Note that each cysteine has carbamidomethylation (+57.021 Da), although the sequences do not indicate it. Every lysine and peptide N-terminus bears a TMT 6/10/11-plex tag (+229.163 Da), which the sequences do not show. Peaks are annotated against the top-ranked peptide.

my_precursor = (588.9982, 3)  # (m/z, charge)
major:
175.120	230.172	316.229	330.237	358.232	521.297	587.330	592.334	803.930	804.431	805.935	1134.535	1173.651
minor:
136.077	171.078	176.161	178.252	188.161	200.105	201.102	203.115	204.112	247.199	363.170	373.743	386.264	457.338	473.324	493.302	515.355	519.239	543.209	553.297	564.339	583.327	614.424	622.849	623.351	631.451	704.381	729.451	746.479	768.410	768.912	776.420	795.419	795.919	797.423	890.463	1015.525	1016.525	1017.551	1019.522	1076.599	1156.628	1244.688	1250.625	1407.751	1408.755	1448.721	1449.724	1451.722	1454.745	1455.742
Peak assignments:
m/z 175.120: y1
m/z 631.451: y3
m/z 316.229: y3(2+)
m/z 746.479: y4
m/z 373.743: y4(2+)
m/z 1076.599: y7
m/z 1173.651: y8
m/z 587.330: y8(2+)
m/z 1244.688: y9
m/z 622.849: y9(2+)
m/z 1407.751: y10
m/z 704.381: y10(2+)
m/z 358.232: b1
m/z 521.297: b2
m/z 592.334: b3
m/z 776.420: b5
m/z 890.463: b6
m/z 1134.535: b8
m/z 515.355: y2-17
m/z 614.424: y3-17
m/z 729.451: y4-17
m/z 1156.628: y8-17
m/z 330.237: a1
m/z 493.302: a2
m/z 564.339: a3
m/z 583.327: precursor-17(3+)
m/z 457.338: int(VK)
m/z 543.209: int(PSNED)
m/z 136.077: imm Y
m/z 230.172: whole tag
m/z 623.351: y9(2+) M+1
m/z 1408.755: y10 M+1
Possible identities:
1) QYAPSNEDVKR (confidence 0.99)
Formula: C71[13C]8H127N19[15N]2O24
Mass error: +8.8 ppm
Explained intensity: 67%
Backbone bonds with an ion: 9 of 10
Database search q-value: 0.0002
Protein match: Abortive phage infection protein C-terminal domain-containing protein (Dhaf_2826, B8FXD1)
Taxon: Desulfitobacterium hafniense
Neutral mass: 1763.973 Da

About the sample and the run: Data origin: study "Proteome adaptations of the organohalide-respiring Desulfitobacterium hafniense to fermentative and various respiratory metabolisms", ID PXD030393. This sample is of Desulfitobacterium hafniense DCB-2 origin. Proteins were subjected to digestion with trypsin. The mass spectrometer used was Orbitrap Fusion Lumos, with HCD as the fragmentation method.